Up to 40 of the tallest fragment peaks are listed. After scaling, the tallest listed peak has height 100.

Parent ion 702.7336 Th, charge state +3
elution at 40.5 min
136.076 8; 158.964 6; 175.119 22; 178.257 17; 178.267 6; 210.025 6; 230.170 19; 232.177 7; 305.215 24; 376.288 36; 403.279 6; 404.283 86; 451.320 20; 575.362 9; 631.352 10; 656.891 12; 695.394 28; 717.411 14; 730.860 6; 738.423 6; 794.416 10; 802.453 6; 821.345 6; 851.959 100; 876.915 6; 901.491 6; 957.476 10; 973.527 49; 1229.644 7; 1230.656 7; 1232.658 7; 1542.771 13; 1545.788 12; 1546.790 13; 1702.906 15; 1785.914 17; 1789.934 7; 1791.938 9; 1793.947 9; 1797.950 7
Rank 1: [TMTpro]-VPTDK[TMTpro]YYGAQTVR
Reliability: 0.99
Mods: a TMTpro tag on the N-terminus and a TMTpro tag on K5; Chemical formula: C83[13C]14H154N20[15N]4O27; Calculated mass: 2105.1766 Da; Precursor error: +1.1 ppm; Matched intensity: 60%; Residues the ladder does not order: P2-D4, G8-A9, Q10-V12
Matched peaks: 175.119 -> y1, 631.352 -> y6, 794.416 -> y7, 957.476 -> y8, 695.394 -> y9^2, 1702.906 -> y12, 851.959 -> y12^2, 404.283 -> b1, 717.411 -> b4, 575.362 -> b5^2, 656.891 -> b6^2, 738.423 -> b7^2, 802.453 -> b9^2, 376.288 -> a1, 136.076 -> immonium Y, 305.215 -> whole tag

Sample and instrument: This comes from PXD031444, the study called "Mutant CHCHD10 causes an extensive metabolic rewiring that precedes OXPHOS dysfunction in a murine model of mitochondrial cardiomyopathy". The sample analysed here came from Mus musculus. Sample details: material: heart. Proteins were proteolysed with trypsin. The fragmentation method was HCD, and the measurements were made on Orbitrap Fusion Lumos.